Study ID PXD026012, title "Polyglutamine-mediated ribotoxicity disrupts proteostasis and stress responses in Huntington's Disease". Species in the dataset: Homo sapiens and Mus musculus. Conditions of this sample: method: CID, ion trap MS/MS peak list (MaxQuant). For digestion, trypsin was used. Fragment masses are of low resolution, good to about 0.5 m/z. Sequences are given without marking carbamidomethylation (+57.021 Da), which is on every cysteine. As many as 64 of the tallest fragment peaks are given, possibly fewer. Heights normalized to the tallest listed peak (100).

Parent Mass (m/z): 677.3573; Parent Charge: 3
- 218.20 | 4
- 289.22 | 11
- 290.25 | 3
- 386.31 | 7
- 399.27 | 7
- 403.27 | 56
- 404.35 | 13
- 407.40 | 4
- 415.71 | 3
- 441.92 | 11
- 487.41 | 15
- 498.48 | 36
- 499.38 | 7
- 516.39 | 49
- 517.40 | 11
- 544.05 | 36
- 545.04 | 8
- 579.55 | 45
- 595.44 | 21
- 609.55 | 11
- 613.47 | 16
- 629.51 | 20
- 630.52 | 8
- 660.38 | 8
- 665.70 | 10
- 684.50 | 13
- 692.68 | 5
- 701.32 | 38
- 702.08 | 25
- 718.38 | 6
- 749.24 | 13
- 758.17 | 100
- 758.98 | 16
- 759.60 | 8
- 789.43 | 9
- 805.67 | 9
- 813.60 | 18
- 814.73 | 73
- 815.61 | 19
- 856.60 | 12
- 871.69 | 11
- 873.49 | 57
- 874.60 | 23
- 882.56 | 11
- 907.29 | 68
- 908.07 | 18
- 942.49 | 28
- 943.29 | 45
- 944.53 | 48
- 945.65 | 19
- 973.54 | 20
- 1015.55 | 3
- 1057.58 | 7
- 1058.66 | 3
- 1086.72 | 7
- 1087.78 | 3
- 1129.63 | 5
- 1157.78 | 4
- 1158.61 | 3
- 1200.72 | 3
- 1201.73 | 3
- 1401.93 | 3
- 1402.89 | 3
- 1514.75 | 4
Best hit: (+43.01)-NIKTIAECLADELINAAK
Conf.: 75%
Other possibilities: NIK(+43.01)TIAECLADELINAAK - 15%
Same sequence; the site is what is uncertain.
Precursor neutral mass: 2029.050 Da
Fragment matches under the best match:
- 218.20 | 4 (y(2))
- 289.22 | 11 (y(3))
- 290.25 | 3 (?)
- 386.31 | 7 (y(4)-NH3)
- 399.27 | 7 (b(3))
- 403.27 | 56 (y(4))
- 404.35 | 13 (y(4) isotope)
- 407.40 | 4 (b(7)++)
- 415.71 | 3 (?)
- 441.92 | 11 (?)
- 487.41 | 15 (b(8)++)
- 498.48 | 36 (y(5)-H2O)
- 499.38 | 7 (?)
- 516.39 | 49 (y(5))
- 517.40 | 11 (y(5) isotope)
- 544.05 | 36 (b(9)++)
- 545.04 | 8 (?)
- 579.55 | 45 (b(10)++)
- 595.44 | 21 (b(5)-H2O)
- 609.55 | 11 (y(11)++)
- 613.47 | 16 (b(5))
- 629.51 | 20 (y(6))
- 630.52 | 8 (y(6) isotope)
- 660.38 | 8 (?)
- 665.70 | 10 (?)
- 684.50 | 13 (b(6))
- 692.68 | 5 (?)
- 701.32 | 38 (b(12)++)
- 702.08 | 25 (?)
- 718.38 | 6 (?)
- 749.24 | 13 (?)
- 758.17 | 100 (b(13)++)
- 758.98 | 16 (?)
- 759.60 | 8 (?)
- 789.43 | 9 (?)
- 805.67 | 9 (b(14)-H2O++)
- 813.60 | 18 (b(7))
- 814.73 | 73 (b(14)++)
- 815.61 | 19 (?)
- 856.60 | 12 (?)
- 871.69 | 11 (b(15)++ or y(16)-H2O++)
- 873.49 | 57 (y(8))
- 874.60 | 23 (y(8) isotope)
- 882.56 | 11 (?)
- 907.29 | 68 (b(16)++)
- 908.07 | 18 (?)
- 942.49 | 28 (b(17)++)
- 943.29 | 45 (?)
- 944.53 | 48 (y(9))
- 945.65 | 19 (y(9) isotope)
- 973.54 | 20 (b(8))
- 1015.55 | 3 (?)
- 1057.58 | 7 (y(10))
- 1058.66 | 3 (y(10) isotope)
- 1086.72 | 7 (b(9))
- 1087.78 | 3 (b(9) isotope)
- 1129.63 | 5 (?)
- 1157.78 | 4 (b(10))
- 1158.61 | 3 (b(10) isotope)
- 1200.72 | 3 (y(11)-NH3)
- 1201.73 | 3 (y(11)-NH3 isotope)
- 1401.93 | 3 (?)
- 1402.89 | 3 (?)
- 1514.75 | 4 (b(13))